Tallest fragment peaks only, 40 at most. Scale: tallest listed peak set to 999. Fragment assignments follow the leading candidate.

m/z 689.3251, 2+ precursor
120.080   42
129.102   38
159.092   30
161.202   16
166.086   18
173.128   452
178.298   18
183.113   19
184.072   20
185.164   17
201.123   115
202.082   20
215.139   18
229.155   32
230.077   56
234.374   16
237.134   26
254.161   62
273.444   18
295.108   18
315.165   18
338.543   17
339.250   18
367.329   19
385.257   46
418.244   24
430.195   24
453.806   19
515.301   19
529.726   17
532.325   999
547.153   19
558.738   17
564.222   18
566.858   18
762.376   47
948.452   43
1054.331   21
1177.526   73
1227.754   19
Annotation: y1 (166.086); y4 (532.325); y6 (762.376); y7 (948.452); y9 (1177.526); b2 (201.123); b3 (315.165); b4 (430.195); y3-NH3 (418.244); y4-NH3 (515.301); b2-H2O (183.113); a2 (173.128); int. ND-CO (202.082); int. ND (230.077); int. PR (254.161); imm F (120.080); imm W (159.092)
Peptide candidates:
1. TVNDWDDPRLF 0.99
PTMs: none
Calculated monoisotopic mass: 1376.6361 Da
Share of listed intensity explained: 81%
Bonds covered: 6 of 10
From protein: Probable glutamine--tRNA ligase (qars-1, O62431)
Position in protein: 513-523
Peptide ends: one end was not made by the enzyme

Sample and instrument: The sample originates from Caenorhabditis elegans. The study asks whether the disordered C-terminal domain of the synaptonemal complex protein SYP-4 carries phosphorylation sites that regulate meiotic crossovers in C. elegans. HA-tagged SYP-4 was immunoprecipitated from meiotic nuclei of synchronised young adults (three biological replicates; two trypsin-digested, one chymotrypsin-digested) and analysed for phosphosites. There are no treatment or genotype comparisons. The sample: strain: syp-4::ha(ie29); gfp::cosa-1(meIs8); genotype: HA-tagged SYP-4, GFP-tagged COSA-1; material: meiotic nuclei from germline; time: young adult (48 hours after L1); medium: peptone-enriched nematode growth medium with E. coli OP50; treatment: bait: anti-HA antibody (SYP-4::HA); extract: anti-HA immunoprecipitation, in-gel digestion. Proteins were proteolysed with chymotrypsin.